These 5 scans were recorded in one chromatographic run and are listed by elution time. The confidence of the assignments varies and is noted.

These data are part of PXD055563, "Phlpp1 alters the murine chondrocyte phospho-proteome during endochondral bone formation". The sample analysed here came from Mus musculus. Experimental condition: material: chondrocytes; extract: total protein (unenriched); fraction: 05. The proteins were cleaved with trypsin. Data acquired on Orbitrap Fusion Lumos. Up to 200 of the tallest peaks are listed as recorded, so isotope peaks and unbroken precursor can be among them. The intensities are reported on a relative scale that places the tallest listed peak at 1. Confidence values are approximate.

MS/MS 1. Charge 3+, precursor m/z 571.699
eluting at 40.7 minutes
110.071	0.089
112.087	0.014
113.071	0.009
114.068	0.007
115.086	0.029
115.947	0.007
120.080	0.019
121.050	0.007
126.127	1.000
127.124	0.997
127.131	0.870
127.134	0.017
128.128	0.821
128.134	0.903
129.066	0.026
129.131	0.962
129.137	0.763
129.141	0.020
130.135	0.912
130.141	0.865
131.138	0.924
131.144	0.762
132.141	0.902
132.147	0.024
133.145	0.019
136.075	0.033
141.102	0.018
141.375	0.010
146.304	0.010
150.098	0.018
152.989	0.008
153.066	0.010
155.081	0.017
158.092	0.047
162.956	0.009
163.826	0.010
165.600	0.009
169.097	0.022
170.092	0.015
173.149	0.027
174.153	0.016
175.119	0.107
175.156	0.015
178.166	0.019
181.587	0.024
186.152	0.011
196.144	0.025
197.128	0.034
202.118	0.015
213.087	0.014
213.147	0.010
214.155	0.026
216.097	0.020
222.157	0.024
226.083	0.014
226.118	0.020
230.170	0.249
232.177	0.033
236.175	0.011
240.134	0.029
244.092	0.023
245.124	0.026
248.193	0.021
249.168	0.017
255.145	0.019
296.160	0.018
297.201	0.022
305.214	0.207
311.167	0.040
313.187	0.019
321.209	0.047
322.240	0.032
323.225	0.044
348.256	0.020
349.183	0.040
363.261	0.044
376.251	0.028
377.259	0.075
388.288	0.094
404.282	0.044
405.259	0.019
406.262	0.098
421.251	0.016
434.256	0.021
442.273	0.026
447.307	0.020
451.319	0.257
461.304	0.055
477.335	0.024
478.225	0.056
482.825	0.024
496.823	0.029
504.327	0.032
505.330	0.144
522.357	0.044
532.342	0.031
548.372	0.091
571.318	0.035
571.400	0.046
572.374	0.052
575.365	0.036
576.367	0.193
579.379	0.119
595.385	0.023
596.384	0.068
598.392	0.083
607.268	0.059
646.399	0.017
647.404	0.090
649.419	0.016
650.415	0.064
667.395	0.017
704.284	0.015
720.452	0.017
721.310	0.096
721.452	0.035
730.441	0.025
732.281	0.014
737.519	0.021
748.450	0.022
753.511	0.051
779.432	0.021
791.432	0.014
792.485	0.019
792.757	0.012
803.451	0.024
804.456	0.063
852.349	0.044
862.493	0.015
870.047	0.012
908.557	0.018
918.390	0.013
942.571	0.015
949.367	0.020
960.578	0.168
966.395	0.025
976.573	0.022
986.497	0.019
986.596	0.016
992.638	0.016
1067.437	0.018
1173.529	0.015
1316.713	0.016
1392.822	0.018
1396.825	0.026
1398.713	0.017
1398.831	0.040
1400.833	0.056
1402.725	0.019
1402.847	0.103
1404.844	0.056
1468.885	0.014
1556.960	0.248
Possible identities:
  (tmtpro)-K(tmtpro)P(ox)AAAAGAK(tmtpro): likely, 75%
  anything else: long shot, 25%
Precursor neutral mass: 1712.075 Da
Peak identities:
451.319	y1
522.357	y2
579.379	y3
650.415	y4
721.452	y5
792.485	y6
976.573	y8
737.519	b1
461.304	b3 2+
992.638	b4
496.823	b4 2+
532.342	b5 2+
505.330	y2-NH3
305.214	cleaved tag
126.127	reporter ion
127.124	reporter ion
127.131	reporter ion
127.134	reporter ion
128.128	reporter ion
128.134	reporter ion
129.131	reporter ion
129.137	reporter ion
129.141	reporter ion
130.135	reporter ion
130.141	reporter ion
131.138	reporter ion
131.144	reporter ion
132.141	reporter ion
132.147	reporter ion
133.145	reporter ion

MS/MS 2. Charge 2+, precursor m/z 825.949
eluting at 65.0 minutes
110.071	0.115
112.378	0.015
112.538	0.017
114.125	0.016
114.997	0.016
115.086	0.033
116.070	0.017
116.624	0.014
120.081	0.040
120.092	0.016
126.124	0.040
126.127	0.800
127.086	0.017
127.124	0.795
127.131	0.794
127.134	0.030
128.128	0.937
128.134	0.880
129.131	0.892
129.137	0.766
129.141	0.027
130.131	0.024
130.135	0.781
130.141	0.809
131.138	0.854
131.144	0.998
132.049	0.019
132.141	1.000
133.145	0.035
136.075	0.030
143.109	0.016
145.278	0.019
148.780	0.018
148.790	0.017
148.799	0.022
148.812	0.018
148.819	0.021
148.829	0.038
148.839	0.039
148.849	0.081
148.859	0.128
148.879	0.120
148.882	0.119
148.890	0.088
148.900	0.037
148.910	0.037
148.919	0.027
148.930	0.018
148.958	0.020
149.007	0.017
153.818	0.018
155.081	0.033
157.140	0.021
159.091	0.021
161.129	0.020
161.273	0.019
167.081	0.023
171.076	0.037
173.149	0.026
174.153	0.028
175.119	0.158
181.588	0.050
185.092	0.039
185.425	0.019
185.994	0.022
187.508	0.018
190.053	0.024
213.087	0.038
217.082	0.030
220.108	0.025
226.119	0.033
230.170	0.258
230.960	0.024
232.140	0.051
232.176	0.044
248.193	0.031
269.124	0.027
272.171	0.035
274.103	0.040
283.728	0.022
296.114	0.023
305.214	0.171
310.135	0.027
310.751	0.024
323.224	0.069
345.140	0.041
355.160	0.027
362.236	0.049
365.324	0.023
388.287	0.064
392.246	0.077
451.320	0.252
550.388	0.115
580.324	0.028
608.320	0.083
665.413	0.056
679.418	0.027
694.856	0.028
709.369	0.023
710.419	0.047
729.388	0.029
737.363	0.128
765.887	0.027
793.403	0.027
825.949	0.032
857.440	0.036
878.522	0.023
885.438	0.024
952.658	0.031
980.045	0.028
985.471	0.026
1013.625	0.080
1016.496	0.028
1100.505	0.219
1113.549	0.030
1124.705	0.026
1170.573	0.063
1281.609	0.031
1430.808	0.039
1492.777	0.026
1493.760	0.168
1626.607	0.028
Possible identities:
  (tmtpro)-SSEEFTDVK(tmtpro) as its M+1 isotope: near certain, 99%
Backbone bonds with an ion: 6 of 8
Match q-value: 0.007
Taxon: Mus musculus
Precursor neutral mass: 1649.883 Da (M+1 peak)
Peak identities:
451.320	y1
550.388	y2
665.413	y3
392.246	b1
608.320	b3
737.363	b4
985.471	b6
1100.505	b7
580.324	a3
709.369	a4
120.081	immonium F
305.214	cleaved tag
126.124	reporter ion
126.127	reporter ion
127.124	reporter ion
127.131	reporter ion
127.134	reporter ion
128.128	reporter ion
128.134	reporter ion
129.131	reporter ion
129.137	reporter ion
129.141	reporter ion
130.131	reporter ion
130.135	reporter ion
130.141	reporter ion
131.138	reporter ion
131.144	reporter ion
132.141	reporter ion
133.145	reporter ion

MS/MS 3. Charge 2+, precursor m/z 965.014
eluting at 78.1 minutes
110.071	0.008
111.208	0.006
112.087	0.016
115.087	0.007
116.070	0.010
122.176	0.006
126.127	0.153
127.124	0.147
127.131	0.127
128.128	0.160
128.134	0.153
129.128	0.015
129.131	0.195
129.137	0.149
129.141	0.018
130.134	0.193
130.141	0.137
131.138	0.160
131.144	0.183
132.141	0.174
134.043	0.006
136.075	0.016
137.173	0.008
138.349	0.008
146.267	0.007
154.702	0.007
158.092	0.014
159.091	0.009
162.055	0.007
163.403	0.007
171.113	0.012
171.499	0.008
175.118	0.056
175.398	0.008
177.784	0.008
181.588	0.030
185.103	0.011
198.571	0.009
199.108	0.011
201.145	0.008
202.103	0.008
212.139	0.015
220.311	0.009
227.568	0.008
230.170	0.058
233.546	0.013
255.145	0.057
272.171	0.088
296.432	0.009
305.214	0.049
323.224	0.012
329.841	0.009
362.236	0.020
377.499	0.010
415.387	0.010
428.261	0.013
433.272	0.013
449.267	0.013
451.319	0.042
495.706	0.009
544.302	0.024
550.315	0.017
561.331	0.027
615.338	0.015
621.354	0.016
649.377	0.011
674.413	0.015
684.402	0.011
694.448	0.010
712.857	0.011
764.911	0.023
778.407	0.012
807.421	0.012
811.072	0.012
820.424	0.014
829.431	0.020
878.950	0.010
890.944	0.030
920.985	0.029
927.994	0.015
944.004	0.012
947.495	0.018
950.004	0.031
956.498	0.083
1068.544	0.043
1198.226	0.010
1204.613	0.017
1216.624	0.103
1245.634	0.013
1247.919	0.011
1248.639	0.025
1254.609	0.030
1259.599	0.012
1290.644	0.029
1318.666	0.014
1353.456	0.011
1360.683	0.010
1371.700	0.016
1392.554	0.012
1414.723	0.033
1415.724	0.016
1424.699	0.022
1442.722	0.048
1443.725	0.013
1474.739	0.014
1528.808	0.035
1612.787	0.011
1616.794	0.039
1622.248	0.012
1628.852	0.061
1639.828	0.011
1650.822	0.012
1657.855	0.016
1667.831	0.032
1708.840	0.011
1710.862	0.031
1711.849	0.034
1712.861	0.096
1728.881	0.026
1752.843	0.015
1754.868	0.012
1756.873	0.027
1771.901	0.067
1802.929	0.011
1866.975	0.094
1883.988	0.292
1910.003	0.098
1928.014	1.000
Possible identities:
  (tmtpro)-GAQLWPQGSAAEGVPR as its M+1 isotope: likely, 75%
  anything else: long shot, 25%
Precursor neutral mass: 1928.013 Da (M+1 peak)
Peak identities:
175.118	y1
272.171	y2
428.261	y4
1068.544	y11
1254.609	y12
362.236	b1
433.272	b2
561.331	b3
674.413	b4
158.092	y1-NH3
255.145	y2-NH3
544.302	b3-NH3
1639.828	b14-NH3
112.087	immonium R-NH3
159.091	immonium W
305.214	cleaved tag
126.127	reporter ion
127.124	reporter ion
127.131	reporter ion
128.128	reporter ion
128.134	reporter ion
129.128	reporter ion
129.131	reporter ion
129.137	reporter ion
129.141	reporter ion
130.134	reporter ion
130.141	reporter ion
131.138	reporter ion
131.144	reporter ion
132.141	reporter ion

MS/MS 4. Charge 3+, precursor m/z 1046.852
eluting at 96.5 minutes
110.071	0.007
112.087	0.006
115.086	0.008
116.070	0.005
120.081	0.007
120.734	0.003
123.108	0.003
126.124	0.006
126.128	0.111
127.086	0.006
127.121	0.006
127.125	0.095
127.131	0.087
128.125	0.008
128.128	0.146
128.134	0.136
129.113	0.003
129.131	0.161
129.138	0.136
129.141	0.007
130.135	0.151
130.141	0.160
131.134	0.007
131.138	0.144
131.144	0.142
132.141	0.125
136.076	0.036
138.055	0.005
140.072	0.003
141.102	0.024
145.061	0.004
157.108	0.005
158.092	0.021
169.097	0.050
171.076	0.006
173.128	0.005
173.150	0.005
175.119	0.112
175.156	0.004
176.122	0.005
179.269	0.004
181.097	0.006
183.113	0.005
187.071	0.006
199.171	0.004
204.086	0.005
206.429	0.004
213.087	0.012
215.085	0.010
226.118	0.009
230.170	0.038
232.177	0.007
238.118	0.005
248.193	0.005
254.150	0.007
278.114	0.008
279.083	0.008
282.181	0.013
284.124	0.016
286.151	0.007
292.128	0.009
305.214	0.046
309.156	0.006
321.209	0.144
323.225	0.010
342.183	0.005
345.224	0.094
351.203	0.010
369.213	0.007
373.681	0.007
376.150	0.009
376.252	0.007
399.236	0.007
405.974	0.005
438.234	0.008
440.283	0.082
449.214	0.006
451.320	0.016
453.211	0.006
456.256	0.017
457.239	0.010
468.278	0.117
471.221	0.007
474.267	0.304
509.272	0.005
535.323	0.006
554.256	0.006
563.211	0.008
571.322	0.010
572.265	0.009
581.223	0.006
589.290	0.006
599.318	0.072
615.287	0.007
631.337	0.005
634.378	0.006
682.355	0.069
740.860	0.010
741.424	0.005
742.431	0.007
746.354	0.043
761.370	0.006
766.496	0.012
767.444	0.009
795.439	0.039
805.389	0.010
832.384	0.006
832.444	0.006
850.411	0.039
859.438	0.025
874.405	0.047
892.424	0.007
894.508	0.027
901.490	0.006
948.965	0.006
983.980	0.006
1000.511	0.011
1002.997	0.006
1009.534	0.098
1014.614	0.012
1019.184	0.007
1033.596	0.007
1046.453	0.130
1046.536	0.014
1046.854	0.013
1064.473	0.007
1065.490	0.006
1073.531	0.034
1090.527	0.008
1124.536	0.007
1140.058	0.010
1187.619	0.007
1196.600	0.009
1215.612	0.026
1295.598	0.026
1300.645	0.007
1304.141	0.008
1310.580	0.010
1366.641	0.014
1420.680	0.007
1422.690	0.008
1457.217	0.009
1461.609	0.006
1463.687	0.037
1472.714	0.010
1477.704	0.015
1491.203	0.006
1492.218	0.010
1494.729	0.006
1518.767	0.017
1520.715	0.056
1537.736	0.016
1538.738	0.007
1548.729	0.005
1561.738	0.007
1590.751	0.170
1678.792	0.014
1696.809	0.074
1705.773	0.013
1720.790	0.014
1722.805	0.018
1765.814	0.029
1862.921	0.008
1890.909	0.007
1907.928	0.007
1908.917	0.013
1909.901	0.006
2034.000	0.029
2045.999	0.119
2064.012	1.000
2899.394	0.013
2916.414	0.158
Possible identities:
  (tmtpro)-YMM(ox)IVDPAISSAGPAGSYRPYDEGLR as its M+2 isotope: very likely, 90%
Backbone bonds with an ion: 12 of 25
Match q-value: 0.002
Taxon: Mus musculus
Precursor neutral mass: 3137.534 Da (M+2 peak)
Peak identities:
175.119	y1
345.224	y3
474.267	y4
589.290	y5
740.860	y13 2+
1537.736	y14
983.980	y19 2+
2064.012	y20
468.278	b1
599.318	b2
746.354	b3
859.438	b4
1073.531	b6
157.108	y1-H2O
158.092	y1-NH3
456.256	y4-H2O
457.239	y4-NH3
572.265	y5-NH3
832.384	y7-NH3
1295.598	y11-NH3
1366.641	y12-NH3
1463.687	y13-NH3
1520.715	y14-NH3
1590.751	y15-H2O
1678.792	y16-NH3
1765.814	y17-NH3
2045.999	y20-H2O
682.355	b3-CH4SO
795.439	b4-CH4SO
894.508	b5-CH4SO
1009.534	b6-CH4SO
1472.714	b25-H2O 2+
440.283	a1
571.322	a2
141.102	PA-CO internal
145.061	GS internal
169.097	PA internal
187.071	EG internal
213.087	DP internal
226.118	AGP internal
279.083	MM(ox) internal
282.181	PAI internal
284.124	DPA internal
369.213	PAIS internal
376.150	PYD internal
112.087	immonium R-NH3
129.113	immonium R
136.076	immonium Y
305.214	cleaved tag
126.124	reporter ion
126.128	reporter ion
127.121	reporter ion
127.125	reporter ion
127.131	reporter ion
128.125	reporter ion
128.128	reporter ion
128.134	reporter ion
129.131	reporter ion
129.138	reporter ion
129.141	reporter ion
130.135	reporter ion
130.141	reporter ion
131.134	reporter ion
131.138	reporter ion
131.144	reporter ion
132.141	reporter ion
176.122	y1 isotope
1538.738	y14 isotope

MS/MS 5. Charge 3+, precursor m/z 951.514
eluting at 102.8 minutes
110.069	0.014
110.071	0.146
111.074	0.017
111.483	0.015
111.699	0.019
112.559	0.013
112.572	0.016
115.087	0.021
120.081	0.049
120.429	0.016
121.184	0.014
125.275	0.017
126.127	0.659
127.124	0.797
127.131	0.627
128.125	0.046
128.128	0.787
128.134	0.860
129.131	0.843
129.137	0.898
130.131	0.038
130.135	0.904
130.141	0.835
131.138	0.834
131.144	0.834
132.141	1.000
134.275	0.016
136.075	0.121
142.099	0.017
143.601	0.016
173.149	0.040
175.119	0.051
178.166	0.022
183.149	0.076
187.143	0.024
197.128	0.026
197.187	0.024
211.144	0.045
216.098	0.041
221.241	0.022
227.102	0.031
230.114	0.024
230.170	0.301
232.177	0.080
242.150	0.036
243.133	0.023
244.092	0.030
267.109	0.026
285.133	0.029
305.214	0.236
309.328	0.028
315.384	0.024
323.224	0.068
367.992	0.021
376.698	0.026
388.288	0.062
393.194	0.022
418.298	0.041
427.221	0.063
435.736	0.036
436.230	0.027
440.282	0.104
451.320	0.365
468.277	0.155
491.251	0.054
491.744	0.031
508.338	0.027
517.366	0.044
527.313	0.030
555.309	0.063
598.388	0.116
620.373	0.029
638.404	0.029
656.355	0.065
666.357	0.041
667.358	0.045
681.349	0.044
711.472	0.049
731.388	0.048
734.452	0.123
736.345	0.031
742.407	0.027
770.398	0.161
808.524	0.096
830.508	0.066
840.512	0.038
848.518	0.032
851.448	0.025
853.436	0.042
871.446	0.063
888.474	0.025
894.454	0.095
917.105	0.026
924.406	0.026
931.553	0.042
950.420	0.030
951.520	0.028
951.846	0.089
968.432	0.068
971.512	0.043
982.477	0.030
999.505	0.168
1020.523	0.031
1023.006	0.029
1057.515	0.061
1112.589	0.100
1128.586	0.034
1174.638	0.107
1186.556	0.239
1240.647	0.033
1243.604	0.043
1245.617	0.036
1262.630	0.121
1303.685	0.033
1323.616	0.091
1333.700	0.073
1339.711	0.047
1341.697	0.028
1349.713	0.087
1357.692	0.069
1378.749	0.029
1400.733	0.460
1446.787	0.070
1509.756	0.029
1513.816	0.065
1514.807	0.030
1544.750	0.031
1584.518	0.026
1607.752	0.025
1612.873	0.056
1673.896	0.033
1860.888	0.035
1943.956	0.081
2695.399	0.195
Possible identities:
  (tmtpro)-YSTNTQIQVLPEGGETPIFK(tmtpro) with a sodium ion in place of a proton (+21.982 Da) (unlocalised): very likely, 90%
Taxon: Mus musculus
Precursor neutral mass: 2851.520 Da
Peak identities:
451.320	y1
598.388	y2
711.472	y3
808.524	y4
1174.638	y8
1303.685	y9
1400.733	y10
1513.816	y11
1612.873	y12
468.277	b1
555.309	b2
656.355	b3
770.398	b4
871.446	b5
999.505	b6
1112.589	b7
1240.647	b8
1339.711	b9
1943.956	b15
853.436	b5-H2O
982.477	b6-NH3
440.282	a1
527.313	a2
742.407	a4
971.512	a6
244.092	EGG internal
120.081	immonium F
136.075	immonium Y
305.214	cleaved tag
126.127	reporter ion
127.124	reporter ion
127.131	reporter ion
128.125	reporter ion
128.128	reporter ion
128.134	reporter ion
129.131	reporter ion
129.137	reporter ion
130.131	reporter ion
130.135	reporter ion
130.141	reporter ion
131.138	reporter ion
131.144	reporter ion
132.141	reporter ion
1514.807	y11 isotope